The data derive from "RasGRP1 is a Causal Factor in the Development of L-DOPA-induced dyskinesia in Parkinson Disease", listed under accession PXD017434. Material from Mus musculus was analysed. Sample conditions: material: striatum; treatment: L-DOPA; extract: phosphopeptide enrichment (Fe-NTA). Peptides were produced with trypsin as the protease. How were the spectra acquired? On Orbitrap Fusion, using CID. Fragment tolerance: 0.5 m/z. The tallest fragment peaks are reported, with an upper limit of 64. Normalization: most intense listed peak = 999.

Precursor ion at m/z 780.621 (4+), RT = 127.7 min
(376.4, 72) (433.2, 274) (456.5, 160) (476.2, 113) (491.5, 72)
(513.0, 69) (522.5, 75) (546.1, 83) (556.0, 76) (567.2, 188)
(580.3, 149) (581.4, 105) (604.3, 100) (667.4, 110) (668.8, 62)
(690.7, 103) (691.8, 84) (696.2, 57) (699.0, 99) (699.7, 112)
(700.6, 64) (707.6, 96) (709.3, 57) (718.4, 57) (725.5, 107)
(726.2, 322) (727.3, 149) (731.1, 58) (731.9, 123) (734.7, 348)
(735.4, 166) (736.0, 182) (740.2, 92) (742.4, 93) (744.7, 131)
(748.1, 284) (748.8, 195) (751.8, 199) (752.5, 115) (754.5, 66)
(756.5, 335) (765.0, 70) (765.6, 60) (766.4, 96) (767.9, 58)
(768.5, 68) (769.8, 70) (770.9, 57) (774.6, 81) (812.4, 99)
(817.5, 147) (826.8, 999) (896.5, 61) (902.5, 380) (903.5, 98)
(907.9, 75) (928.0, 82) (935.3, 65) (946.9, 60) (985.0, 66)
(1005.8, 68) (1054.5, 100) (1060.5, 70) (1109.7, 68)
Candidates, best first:
1. [TMT6plex]-PGTSTAGTPDGPEAPPGPDAS[Phospho]PDASFGK[TMT6plex] | 85%
Mods: a TMT 6/10/11-plex tag on the N-terminus, phosphorylation on S21 and a TMT 6/10/11-plex tag on K28 | Chemical formula: C126[13C]8H206N31[15N]2O50P | Bonds covered: 6 of 27 | Protein match: Membrane-associated phosphatidylinositol transfer protein 1 (Pitpnm1, O35954) | Taxon: Mus musculus | Residues whose order the peaks leave open: P1-T8, P9-A14, P15-A24
Ion assignments:
  376.4 y1 +K[TMT6plex]
  433.2 y2 +G
  580.3 y3 +F
  667.4 y4 +S
  826.8 y14 2+
  1109.7 y20 2+
  902.5 b8
  734.7 b14 2+
  1060.5 y20-H3PO4 2+
  774.6 b15-H2O 2+
  726.2 b14-H2O 2+ or b6-H2O
  756.5 p-H3PO4 4+
  903.5 b8 isotope